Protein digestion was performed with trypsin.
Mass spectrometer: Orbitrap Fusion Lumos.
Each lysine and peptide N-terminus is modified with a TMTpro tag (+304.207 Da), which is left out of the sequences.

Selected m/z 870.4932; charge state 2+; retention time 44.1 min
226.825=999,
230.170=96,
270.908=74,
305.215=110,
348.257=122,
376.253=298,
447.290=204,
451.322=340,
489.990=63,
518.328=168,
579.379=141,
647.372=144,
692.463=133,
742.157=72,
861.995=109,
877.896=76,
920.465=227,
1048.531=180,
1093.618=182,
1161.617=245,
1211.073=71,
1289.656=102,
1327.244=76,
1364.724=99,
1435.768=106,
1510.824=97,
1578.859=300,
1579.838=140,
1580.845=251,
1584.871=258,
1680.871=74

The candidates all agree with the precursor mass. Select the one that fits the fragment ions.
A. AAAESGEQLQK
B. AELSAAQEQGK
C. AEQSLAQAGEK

The answer is A. A count of matched b and y ions gives 13 for A, 4 for B and 4 for C.

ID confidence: almost certain
Fragment matches: 451.322 (y1+ +K) | 579.379 (y2+ +Q) | 692.463 (y3+ +L) | 1093.618 (y7+) | 1364.724 (y10+ +AAE) | 376.253 (b1+ +A) | 447.290 (b2+ +A) | 518.328 (b3+ +A) | 647.372 (b4+ +E) | 920.465 (b7+ +SGE) | 1048.531 (b8+ +Q) | 1161.617 (b9+ +L) | 1289.656 (b10+ +Q) | 348.257 (a1+) | 305.215 (intact tag)